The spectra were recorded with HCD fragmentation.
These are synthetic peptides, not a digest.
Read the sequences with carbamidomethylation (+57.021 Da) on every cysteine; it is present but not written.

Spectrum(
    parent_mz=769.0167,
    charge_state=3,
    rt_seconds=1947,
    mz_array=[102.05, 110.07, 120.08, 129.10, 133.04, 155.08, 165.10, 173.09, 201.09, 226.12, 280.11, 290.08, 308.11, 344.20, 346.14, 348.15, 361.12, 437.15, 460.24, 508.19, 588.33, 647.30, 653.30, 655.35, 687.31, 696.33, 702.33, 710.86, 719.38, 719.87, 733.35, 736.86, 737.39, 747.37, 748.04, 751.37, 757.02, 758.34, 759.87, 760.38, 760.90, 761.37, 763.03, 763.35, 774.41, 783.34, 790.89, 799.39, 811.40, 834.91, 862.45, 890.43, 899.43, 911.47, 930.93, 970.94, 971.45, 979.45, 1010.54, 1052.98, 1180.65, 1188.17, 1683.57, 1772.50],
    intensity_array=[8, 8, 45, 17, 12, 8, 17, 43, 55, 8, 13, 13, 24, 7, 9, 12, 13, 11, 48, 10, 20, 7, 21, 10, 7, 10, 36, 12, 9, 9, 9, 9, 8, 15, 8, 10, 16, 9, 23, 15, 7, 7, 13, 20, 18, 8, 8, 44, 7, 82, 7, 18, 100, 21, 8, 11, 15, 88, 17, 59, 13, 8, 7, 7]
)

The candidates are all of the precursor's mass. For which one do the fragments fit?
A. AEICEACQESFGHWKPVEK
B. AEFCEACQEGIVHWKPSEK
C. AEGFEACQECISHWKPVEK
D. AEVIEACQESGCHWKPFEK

B - AEFCEACQEGIVHWKPSEK.

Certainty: 0.99
Fragment annotation: 899.43 [y15++], 979.45 [y16++], 834.91 [y14++], 1052.98 [y17++], 201.09 [b2], 460.24 [y4], 120.08 [immonium F], 799.39 [y13++], 173.09 [a2], 702.33 [y17+++], 308.11 [int FC], 653.30 [y16+++], 911.47 [y7], 588.33 [y5], 774.41 [y6], 890.43 [y15-H2O++], 1010.54 [y8], 129.10 [y1-H2O], 971.45 [y16-NH3++ iso1], 290.08 [int CE], 280.11 [int FC-CO], 1180.65 [y10], 361.12 [int CEA], 348.15 [b3], 710.86 [y12-NH3++], 133.04 [immonium C(cam)], 437.15 [int EFC], 970.94 [y16-NH3++], 655.35 [y11++], 508.19 [b4], 719.38 [y12++], 790.89 [y13-NH3++], 110.07 [immonium H], 102.05 [immonium E]